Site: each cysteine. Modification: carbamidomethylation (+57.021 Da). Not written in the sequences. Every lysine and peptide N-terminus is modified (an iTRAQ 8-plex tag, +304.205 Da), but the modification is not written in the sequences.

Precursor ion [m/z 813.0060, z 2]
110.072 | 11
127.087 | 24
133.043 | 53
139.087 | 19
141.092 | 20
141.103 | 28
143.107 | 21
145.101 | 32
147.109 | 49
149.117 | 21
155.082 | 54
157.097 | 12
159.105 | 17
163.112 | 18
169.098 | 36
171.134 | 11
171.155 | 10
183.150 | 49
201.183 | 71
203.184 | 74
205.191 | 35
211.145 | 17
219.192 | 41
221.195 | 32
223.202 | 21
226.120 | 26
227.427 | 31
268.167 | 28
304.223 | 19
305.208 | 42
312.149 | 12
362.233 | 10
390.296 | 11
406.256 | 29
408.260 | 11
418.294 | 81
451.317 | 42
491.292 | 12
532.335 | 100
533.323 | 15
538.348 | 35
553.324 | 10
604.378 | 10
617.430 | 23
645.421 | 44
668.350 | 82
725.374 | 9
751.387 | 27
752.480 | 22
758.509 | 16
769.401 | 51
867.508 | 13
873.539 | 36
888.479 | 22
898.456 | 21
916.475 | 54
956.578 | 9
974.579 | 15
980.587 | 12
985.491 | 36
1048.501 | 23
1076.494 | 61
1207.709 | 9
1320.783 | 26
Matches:
#1 LNILDTLSK (99%)
Modifications: only the fixed ones
Calculated monoisotopic mass: 1624.0021 Da
Precursor error: -2.8 ppm
Share of listed intensity explained: 25%
Bonds covered: 8 of 8
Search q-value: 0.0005
From protein: 26S proteasome non-ATPase regulatory subunit 2 (PSMD2, A0A8C2PKU2)
Residues: 821-829
Neutral mass: 1623.997 Da
Residues the ladder does not order: none
Fragment assignments: 390.30 (a1); 418.29 (b1); 451.32 (y1); 532.34 (b2); 538.35 (y2); 617.43 (a3); 645.42 (b3); 752.48 (y4); 758.51 (b4); 867.51 (y5); 873.54 (b5); 956.58 (b6-H2O); 974.58 (b6); 980.59 (y6); 1207.71 (y8)

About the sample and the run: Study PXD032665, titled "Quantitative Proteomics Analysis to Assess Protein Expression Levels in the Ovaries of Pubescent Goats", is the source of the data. The sample analysed here came from Capra hircus. Experimental condition: strain: Anhui white goat; material: ovary; itraq mix: prepubertal and pubertal ovaries. The proteins were cleaved with trypsin. Mass spectrometer: Q Exactive HF.